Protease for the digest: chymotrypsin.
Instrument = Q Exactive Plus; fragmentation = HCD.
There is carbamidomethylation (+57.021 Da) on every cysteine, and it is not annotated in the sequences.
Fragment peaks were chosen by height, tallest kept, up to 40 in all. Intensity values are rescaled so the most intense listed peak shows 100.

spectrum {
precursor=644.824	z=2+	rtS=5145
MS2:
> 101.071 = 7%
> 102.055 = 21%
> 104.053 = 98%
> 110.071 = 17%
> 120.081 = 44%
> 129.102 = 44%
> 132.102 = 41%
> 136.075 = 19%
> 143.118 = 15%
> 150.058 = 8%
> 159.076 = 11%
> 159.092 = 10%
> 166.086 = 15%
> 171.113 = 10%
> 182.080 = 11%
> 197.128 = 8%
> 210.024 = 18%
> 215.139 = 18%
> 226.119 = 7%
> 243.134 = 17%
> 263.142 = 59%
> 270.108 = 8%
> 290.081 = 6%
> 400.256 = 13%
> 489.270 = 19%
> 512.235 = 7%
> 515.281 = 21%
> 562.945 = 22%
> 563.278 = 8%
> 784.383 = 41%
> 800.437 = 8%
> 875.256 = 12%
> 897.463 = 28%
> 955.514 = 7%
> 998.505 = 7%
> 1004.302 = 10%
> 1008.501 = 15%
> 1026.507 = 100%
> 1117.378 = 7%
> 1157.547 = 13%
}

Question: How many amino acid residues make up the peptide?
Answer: The peptide is 12 residues long.

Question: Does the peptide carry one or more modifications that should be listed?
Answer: None.

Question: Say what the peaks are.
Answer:
| m/z | ion |
|---|---|
| 102.055 | Imm-E |
| 104.053 | Imm-M |
| 132.102 | y1 |
| 143.118 | AV-CO internal |
| 171.113 | AV internal |
| 215.139 | LE-CO internal |
| 243.134 | LE internal |
| 263.142 | y2 |
| 270.108 | DGP internal |
| 400.256 | b4 |
| 515.281 | b5 |
| 784.383 | b8 |
| 897.463 | b9 |
| 1008.501 | b10-H2O |
| 1026.507 | b10 |
| 1157.547 | b11 |

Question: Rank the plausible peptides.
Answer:
#1 KTAVDGPDLEML: 99%

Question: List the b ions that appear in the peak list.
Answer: b4, b5, b8, b9, b10 and b11.

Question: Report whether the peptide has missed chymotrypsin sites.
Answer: Uncut after L9; total 1.